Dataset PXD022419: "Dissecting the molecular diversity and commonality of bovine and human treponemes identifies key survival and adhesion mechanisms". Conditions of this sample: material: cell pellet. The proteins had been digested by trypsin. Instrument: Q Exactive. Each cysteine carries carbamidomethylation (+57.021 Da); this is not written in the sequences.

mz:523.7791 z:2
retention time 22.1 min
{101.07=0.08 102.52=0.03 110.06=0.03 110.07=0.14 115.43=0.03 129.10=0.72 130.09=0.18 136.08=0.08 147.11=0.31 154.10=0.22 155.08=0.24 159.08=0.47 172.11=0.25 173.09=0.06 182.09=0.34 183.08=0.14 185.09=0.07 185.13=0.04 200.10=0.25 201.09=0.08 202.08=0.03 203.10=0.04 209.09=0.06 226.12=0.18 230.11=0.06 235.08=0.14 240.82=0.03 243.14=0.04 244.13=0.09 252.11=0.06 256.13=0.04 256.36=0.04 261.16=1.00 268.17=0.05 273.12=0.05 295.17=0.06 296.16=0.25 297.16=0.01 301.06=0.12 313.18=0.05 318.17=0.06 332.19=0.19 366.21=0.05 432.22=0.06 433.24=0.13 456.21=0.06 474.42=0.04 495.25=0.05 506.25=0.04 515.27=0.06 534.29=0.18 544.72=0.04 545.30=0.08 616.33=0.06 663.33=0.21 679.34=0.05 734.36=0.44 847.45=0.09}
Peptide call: QALAETTANK [very strong, 99%]
Modified residues: none
Chemical formula: C43H75N13O17
Monoisotopic mass: 1045.5404 Da
Explained intensity: 71%
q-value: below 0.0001
Precursor neutral mass: 1045.544 Da
Peaks accounted for:
| m/z | ion |
|---|---|
| 101.07 | a1+ |
| 129.10 | y1-H2O+ |
| 130.09 | y1-NH3+ |
| 147.11 | y1+ |
| 155.08 | internal TA-H2O |
| 172.11 | a2+ |
| 173.09 | internal TA |
| 182.09 | b2-H2O+ |
| 183.08 | b2-NH3+ |
| 185.09 | internal TT-H2O |
| 185.13 | internal AL |
| 200.10 | b2+ |
| 201.09 | internal AE |
| 203.10 | internal TT |
| 243.14 | y2-H2O+ |
| 244.13 | y2-NH3+ |
| 261.16 | y2+ |
| 295.17 | b3-H2O+ |
| 296.16 | b3-NH3+ |
| 313.18 | b3+ |
| 332.19 | y3+ |
| 366.21 | b4-H2O+ |
| 433.24 | y4+ |
| 495.25 | b5-H2O+ |
| 515.27 | parent-NH3++ |
| 534.29 | y5+ |
| 663.33 | y6+ |
| 734.36 | y7+ |
| 847.45 | y8+ |
Probably co-isolated: SAASNALNGNK (2+), giving b2+ 159.08, b3+ 230.11, y3+ 318.17, y4+ 432.22, y5+ 545.30